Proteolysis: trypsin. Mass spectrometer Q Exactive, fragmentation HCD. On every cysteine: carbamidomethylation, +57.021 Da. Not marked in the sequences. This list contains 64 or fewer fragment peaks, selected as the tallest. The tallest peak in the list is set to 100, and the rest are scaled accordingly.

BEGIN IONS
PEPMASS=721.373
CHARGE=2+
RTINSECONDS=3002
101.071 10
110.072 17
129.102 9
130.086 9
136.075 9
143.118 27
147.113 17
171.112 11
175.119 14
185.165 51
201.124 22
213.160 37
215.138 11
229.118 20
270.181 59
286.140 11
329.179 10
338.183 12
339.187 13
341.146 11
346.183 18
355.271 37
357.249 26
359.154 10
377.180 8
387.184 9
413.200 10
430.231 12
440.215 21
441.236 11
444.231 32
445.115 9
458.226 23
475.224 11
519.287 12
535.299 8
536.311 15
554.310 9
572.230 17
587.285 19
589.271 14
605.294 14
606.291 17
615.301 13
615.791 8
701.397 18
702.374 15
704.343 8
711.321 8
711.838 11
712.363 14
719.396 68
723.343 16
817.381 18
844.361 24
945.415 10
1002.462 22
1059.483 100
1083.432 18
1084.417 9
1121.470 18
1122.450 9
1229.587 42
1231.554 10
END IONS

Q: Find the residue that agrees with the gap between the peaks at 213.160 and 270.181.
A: The spacing of 57.021 matches glycine (G), whose residue mass is 57.021.

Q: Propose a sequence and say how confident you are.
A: LVGIGGQDLNEGNR
Probability: 0.99

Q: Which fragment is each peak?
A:
| m/z | ion |
|---|---|
| 175.12 | y1 |
| 346.18 | y3 |
| 475.22 | y4 |
| 589.27 | y5 |
| 817.38 | y7 |
| 1002.46 | y9 |
| 1059.48 | y10 |
| 1229.59 | y12 |
| 615.30 | y12²⁺ |
| 213.16 | b2 |
| 270.18 | b3 |
| 606.29 | y12-H2O²⁺ |
| 185.17 | a2 |
| 712.36 | p-H2O²⁺ |
| 101.07 | imm. Q |

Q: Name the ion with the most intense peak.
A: The annotation at m/z 1059.483 is y10, which stands for the last 10 residues (GGQDLNEGNR), charge 1+.